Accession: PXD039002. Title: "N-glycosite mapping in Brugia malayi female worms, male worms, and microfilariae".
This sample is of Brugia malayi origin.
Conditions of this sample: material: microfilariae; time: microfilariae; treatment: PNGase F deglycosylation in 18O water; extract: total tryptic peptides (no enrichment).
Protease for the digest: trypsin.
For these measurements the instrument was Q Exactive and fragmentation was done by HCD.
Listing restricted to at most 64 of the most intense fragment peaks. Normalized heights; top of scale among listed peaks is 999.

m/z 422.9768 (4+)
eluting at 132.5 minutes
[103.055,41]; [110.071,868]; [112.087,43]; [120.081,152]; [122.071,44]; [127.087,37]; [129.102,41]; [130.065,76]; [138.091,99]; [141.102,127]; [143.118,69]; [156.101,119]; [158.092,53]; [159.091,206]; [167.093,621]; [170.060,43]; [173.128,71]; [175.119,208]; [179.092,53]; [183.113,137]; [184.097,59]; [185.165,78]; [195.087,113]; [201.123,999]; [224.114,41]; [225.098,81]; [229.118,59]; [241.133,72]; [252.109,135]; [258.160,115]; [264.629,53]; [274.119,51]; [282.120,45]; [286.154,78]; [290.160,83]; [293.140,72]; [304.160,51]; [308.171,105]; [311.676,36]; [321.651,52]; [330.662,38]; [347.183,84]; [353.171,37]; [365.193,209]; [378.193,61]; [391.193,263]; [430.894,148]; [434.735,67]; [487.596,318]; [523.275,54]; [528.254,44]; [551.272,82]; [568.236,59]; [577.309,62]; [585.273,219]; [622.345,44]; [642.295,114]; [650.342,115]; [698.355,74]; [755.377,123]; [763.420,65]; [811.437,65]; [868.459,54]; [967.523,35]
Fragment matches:
immonium H	110.071
immonium R-NH3	112.087
y1-NH3	158.092
immonium W	159.091
y1	175.119
a2	201.123
int. GH[Carbamidomethyl]-CO	224.114
b2	229.118
int. GH[Carbamidomethyl]	252.109
int. H[Carbamidomethyl]S	282.120
y2-H2O	286.154
y7+++	290.160
y4++	293.140
y2	304.160
int. GLH	308.171
y5++	321.651
int. LGH[Carbamidomethyl]	365.193
y6++	378.193
y3	391.193
y10+++	430.894
y7++	434.735
y12+++	487.596
y9++	577.309
y4	585.273
y5	642.295
y6	755.377
y7	868.459
y8	967.523
First choice: DLGLHWVILGH[Carbamidomethyl]SER
Chance of being right: 0.70
Next best: none of these [0.30]